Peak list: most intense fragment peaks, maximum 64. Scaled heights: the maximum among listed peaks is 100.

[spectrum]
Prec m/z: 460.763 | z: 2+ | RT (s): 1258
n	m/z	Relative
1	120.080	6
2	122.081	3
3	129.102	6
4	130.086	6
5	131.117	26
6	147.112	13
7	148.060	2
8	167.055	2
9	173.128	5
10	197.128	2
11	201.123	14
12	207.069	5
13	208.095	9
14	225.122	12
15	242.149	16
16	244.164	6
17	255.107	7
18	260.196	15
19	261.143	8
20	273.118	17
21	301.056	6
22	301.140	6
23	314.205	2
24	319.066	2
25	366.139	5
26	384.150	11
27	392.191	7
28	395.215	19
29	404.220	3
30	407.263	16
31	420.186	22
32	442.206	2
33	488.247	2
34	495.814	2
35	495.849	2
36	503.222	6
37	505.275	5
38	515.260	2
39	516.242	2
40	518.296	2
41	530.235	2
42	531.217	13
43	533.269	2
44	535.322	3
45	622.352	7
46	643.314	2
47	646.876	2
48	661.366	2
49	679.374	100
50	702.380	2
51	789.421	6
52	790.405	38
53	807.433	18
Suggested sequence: LQGSQFIK (prob. 99%)
Modifications: none
Chemical formula: C42H69N11O12
Calculated monoisotopic mass: 919.5127 Da
Intensity explained: 67%
Bonds covered: 7 of 7
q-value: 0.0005
Organism: Spironucleus salmonicida
Order not shown by the fragments: none
Fragment assignments:
120.08: Imm-F
129.10: y1-H2O
130.09: y1-NH3
147.11: y1
225.12: b2-NH3
242.15: b2
255.11: internal QGS-H2O
260.20: y2
273.12: internal QGS
395.22: y7-H2O 2+
404.22: y7 2+
407.26: y3
420.19: internal GSQF
518.30: y4-NH3
535.32: y4
622.35: y5
643.31: b6-H2O
661.37: y6-H2O
679.37: y6
789.42: y7-H2O
790.41: y7-NH3
807.43: y7

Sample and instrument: Organism of origin: Spironucleus salmonicida. Recorded for this sample: extract: native anti-HA co-immunoprecipitation eluate. Protein cleavage by trypsin. The mass spectrometer used for acquisition was Orbitrap Fusion Lumos.